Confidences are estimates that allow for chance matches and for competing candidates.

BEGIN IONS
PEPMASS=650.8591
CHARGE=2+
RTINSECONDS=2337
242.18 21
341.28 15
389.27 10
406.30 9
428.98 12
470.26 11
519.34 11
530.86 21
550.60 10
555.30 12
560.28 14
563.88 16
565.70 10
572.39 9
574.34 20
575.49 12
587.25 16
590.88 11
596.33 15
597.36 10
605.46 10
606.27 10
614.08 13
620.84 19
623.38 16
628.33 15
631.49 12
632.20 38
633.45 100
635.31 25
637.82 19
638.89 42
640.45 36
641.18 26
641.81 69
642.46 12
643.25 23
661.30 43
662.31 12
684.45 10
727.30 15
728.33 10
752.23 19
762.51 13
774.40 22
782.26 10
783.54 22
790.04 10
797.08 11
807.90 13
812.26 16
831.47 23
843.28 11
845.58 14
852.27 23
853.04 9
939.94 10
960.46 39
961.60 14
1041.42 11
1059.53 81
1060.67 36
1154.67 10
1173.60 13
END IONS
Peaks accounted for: y3 (389.27), y5 (574.34), y6 (661.30), y7 (774.40), y8 (831.47), y9 (960.46), y10 (1059.53), b2 (242.18), b3 (341.28), b4 (470.26), b6 (640.45), b7 (727.30), b11 (1154.67), b6-NH3 (623.38), precursor-H2O^2 (641.81), y6+i (662.31), y9+i (961.60), y10+i (1060.67)
Potential peptides:
* LQVEGLSGQLEK [near certain, 99%]
Modified residues: none | Precursor mass error: +0.2 ppm | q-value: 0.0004 | From protein: Translocation and assembly module subunit TamA (tamA, P0ADE5) | Taxon: Escherichia coli

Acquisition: The study covers Escherichia coli and Salmonella enterica subsp. enterica serovar Typhimurium. Trifunctional photoaffinity capture compounds carrying Magic Spot Nucleotides (ppGpp, pppGpp, pGpp, ppApp) were used to pull down interacting proteins from Escherichia coli and Salmonella typhimurium lysates. Pull-downs were compared with a competition control containing excess free nucleotide to identify putative receptors in cytosolic and membrane fractions. The proteins were cleaved with trypsin. Fragment masses are of low resolution, good to about 0.5 m/z.